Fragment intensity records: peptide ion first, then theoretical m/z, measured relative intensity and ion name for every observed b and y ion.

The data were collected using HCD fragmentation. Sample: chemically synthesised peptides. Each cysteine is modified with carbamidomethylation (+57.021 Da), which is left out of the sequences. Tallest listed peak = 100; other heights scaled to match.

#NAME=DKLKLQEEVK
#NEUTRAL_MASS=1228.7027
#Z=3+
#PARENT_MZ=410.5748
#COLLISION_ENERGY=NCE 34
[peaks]
{147.1128, 98} y1,
{243.1577, 2} b4 2+,
{244.1292, 29} b2,
{246.1812, 81} y2,
{299.6998, 6} b5 2+,
{357.2133, 48} b3,
{363.7291, 4} b6 2+,
{373.2082, 2} y6 2+,
{375.2238, 13} y3,
{428.2504, 10} b7 2+,
{437.2556, 66} y7 2+,
{492.7717, 9} b8 2+,
{493.7977, 63} y8 2+,
{504.2664, 41} y4,
{557.8452, 6} y9 2+,
{598.3923, 6} b5,
{632.3250, 36} y5,
{726.4509, 3} b6,
{745.4091, 100} y6,
{855.4935, 6} b7,
{873.5040, 20} y7,
{984.5360, 10} b8

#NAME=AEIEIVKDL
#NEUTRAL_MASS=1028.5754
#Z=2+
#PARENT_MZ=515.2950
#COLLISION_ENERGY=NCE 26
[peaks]
{132.1019, 9} y1,
{201.0870, 100} b2,
{247.1288, 14} y2,
{314.1711, 24} b3,
{358.7131, 1} y6 2+,
{375.2238, 49} y3,
{415.2551, 43} y7 2+,
{443.2137, 28} b4,
{449.7477, 2} b8 2+,
{474.2922, 44} y4,
{556.2977, 13} b5,
{587.3763, 65} y5,
{655.3661, 7} b6,
{716.4189, 95} y6,
{829.5029, 78} y7,
{898.4880, 18} b8,
{958.5455, 2} y8

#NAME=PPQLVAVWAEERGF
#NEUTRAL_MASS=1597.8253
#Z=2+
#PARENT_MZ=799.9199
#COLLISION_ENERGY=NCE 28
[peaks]
{166.0863, 7} y1,
{195.1128, 8} b2,
{223.1077, 2} y2,
{323.1714, 27} b3,
{379.2088, 11} y3,
{436.2554, 43} b4,
{508.2514, 32} y4,
{535.3239, 57} b5,
{606.3610, 28} b6,
{637.2940, 10} y5,
{638.8379, 2} y11 2+,
{688.8697, 27} b12 2+,
{702.8671, 8} y12 2+,
{705.4294, 36} b7,
{708.3311, 27} y6,
{717.3804, 10} b13 2+,
{751.3936, 100} y13 2+,
{891.5087, 8} b8,
{894.4105, 68} y7,
{993.4789, 39} y8,
{1064.5160, 85} y9,
{1091.5884, 12} b10,
{1163.5844, 44} y10,
{1220.6310, 9} b11,
{1276.6685, 29} y11,
{1404.7271, 15} y12,
{1501.7798, 11} y13

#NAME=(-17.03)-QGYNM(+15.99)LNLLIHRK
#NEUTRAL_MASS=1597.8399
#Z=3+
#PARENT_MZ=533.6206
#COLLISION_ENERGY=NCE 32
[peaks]
{147.1128, 11} y1,
{169.0608, 38} b2,
{220.6400, 14} y3 2+,
{277.1821, 16} y4 2+,
{303.2139, 21} y2,
{332.1241, 11} b3,
{333.7241, 18} y5 2+,
{390.2661, 20} y6 2+,
{440.2728, 77} y3,
{446.1670, 27} b4,
{447.2876, 59} y7 2+,
{503.8297, 90} y8 2+,
{553.3569, 100} y4,
{577.3474, 69} y9 2+,
{593.2025, 42} b5,
{634.3688, 69} y10 2+,
{666.4410, 45} y5,
{715.9005, 4} y11 2+,
{779.5250, 19} y6,
{820.3294, 3} b7,
{893.5679, 19} y7,
{933.4135, 7} b8,
{1006.6520, 7} y8

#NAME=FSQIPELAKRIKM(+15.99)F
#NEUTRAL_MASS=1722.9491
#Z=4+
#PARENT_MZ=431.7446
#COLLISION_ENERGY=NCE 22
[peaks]
{166.0863, 24} y1,
{235.1077, 16} b2,
{313.1216, 2} y2,
{341.5442, 6} y8 3+,
{363.1663, 10} b3,
{416.9093, 46} y10 3+,
{419.7520, 1} y6 2+,
{454.6040, 12} y11 3+,
{455.2706, 13} y7 2+,
{471.2855, 2} b12 3+,
{476.2504, 7} b4,
{497.2902, 13} y12 3+,
{511.8126, 18} y8 2+,
{520.2973, 4} b13 3+,
{526.3008, 36} y13 3+,
{573.3031, 2} b5,
{576.3339, 12} y9 2+,
{624.8603, 100} y10 2+,
{681.4023, 18} y11 2+,
{702.3457, 1} b6

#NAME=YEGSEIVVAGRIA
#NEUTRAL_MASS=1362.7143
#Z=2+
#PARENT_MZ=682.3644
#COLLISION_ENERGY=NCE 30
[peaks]
{203.1390, 4} y2,
{293.1132, 50} b2,
{350.1347, 21} b3,
{359.2401, 3} y3,
{416.2616, 36} y4,
{437.1667, 7} b4,
{487.2987, 60} y5,
{566.2093, 11} b5,
{581.2986, 3} b11 2+,
{586.3671, 82} y6,
{637.8406, 2} b12 2+,
{679.2933, 7} b6,
{685.4355, 100} y7,
{778.3618, 5} b7,
{798.5196, 50} y8,
{877.4302, 2} b8,
{927.5622, 22} y9,
{1014.5942, 14} y10,
{1071.6157, 82} y11,
{1200.6583, 8} y12

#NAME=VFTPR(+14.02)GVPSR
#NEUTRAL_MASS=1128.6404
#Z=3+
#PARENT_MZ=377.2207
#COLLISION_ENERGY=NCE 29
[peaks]
{175.1190, 10} y1,
{247.1441, 4} b2,
{343.2088, 1} y6 2+,
{348.1918, 1} b3,
{359.2037, 6} y3,
{391.7352, 18} y7 2+,
{442.2591, 55} y8 2+,
{515.2936, 10} y5,
{515.7933, 100} y9 2+,
{672.3828, 3} b6

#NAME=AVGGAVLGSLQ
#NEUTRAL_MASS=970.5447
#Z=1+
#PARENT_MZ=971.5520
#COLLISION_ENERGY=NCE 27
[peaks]
{147.0764, 12} y1,
{171.1128, 2} b2,
{228.1343, 2} b3,
{260.1605, 11} y2,
{285.1557, 19} b4,
{347.1925, 5} y3,
{356.1928, 56} b5,
{404.2140, 15} y4,
{455.2613, 93} b6,
{517.2980, 100} y5,
{568.3453, 74} b7,
{616.3665, 25} y6,
{625.3668, 30} b8,
{687.4036, 3} y7,
{712.3988, 37} b9,
{744.4250, 3} y8,
{801.4465, 16} y9,
{825.4828, 22} b10

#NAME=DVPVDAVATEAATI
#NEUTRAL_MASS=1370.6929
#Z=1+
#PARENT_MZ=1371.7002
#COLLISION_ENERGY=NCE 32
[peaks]
{215.1026, 3} b2,
{233.1496, 3} y2,
{312.1554, 95} b3,
{411.2238, 10} b4,
{526.2507, 8} b5,
{597.2878, 100} b6,
{605.3141, 1} y6,
{696.3563, 42} b7,
{767.3934, 27} b8,
{868.4411, 10} b9,
{961.4836, 2} y10,
{997.4836, 6} b10,
{1068.5208, 6} b11

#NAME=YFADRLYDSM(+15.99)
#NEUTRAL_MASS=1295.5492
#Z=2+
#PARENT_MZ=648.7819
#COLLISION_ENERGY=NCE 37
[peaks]
{166.0532, 100} y1,
{253.0853, 54} y2,
{311.1390, 29} b2,
{327.1557, 2} b5 2+,
{368.1122, 6} y3,
{382.1761, 4} b3,
{497.2031, 2} b4,
{531.1755, 3} y4,
{653.3042, 31} b5,
{766.3882, 10} b6,
{800.3607, 5} y6,
{915.3876, 7} y7,
{929.4516, 8} b7,
{986.4247, 34} y8,
{1044.4785, 42} b8,
{1131.5105, 3} b9,
{1133.4932, 9} y9

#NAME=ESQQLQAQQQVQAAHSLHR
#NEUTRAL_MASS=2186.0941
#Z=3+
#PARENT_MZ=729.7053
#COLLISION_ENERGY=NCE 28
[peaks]
{175.1190, 5} y1,
{217.0819, 1} b2,
{312.1779, 3} y2,
{325.1801, 2} y5 2+,
{345.1405, 4} b3,
{396.2172, 3} y7 2+,
{425.2619, 1} y3,
{460.2465, 4} y8 2+,
{473.1991, 10} b4,
{509.7807, 5} y9 2+,
{512.2939, 5} y4,
{573.8100, 6} y10 2+,
{586.2831, 11} b5,
{637.8392, 15} y11 2+,
{649.3528, 6} y5,
{701.8685, 27} y12 2+,
{714.3417, 3} b6,
{720.3900, 7} y6,
{737.3871, 92} y13 2+,
{785.3788, 2} b7,
{791.4271, 5} y7,
{801.4164, 100} y14 2+,
{857.9584, 71} y15 2+,
{919.4857, 8} y8,
{921.9877, 31} y16 2+,
{986.0170, 4} y17 2+,
{1018.5541, 4} y9,
{1146.6127, 2} y10,
{1274.6713, 2} y11

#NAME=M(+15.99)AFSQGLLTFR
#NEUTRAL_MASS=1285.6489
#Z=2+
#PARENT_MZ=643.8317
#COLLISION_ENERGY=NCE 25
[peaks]
{175.1190, 21} y1,
{219.0798, 68} b2,
{322.1874, 28} y2,
{366.1482, 75} b3,
{423.2350, 42} y3,
{453.1802, 11} b4,
{536.3191, 38} y4,
{649.4032, 11} y5,
{706.4246, 73} y6,
{751.3444, 18} b7,
{834.4832, 29} y7,
{921.5153, 100} y8,
{1068.5836, 82} y9,
{1139.6207, 9} y10

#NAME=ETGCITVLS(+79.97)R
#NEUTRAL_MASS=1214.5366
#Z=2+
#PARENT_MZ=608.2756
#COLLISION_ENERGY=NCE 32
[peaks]
{175.1190, 31} y1,
{231.0975, 24} b2,
{288.1190, 6} b3,
{342.1173, 16} y2,
{448.1497, 20} b4,
{455.2014, 9} y3,
{554.2698, 24} y4,
{561.2337, 6} b5,
{655.3174, 100} y5,
{768.4016, 45} y6,
{928.4322, 5} y7,
{985.4537, 27} y8

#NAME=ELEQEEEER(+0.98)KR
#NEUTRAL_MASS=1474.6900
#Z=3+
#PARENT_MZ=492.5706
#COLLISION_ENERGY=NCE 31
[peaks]
{175.1190, 55} y1,
{230.6532, 9} y3 2+,
{243.1339, 30} b2,
{295.1745, 13} y4 2+,
{303.2139, 98} y2,
{359.6957, 31} y5 2+,
{424.2170, 52} y6 2+,
{460.2990, 29} y3,
{488.7383, 100} y7 2+,
{552.7676, 61} y8 2+,
{589.3416, 33} y4,
{617.2889, 82} y9 2+,
{673.8309, 12} y10 2+,
{718.3842, 33} y5,
{847.4268, 25} y6,
{976.4694, 20} y7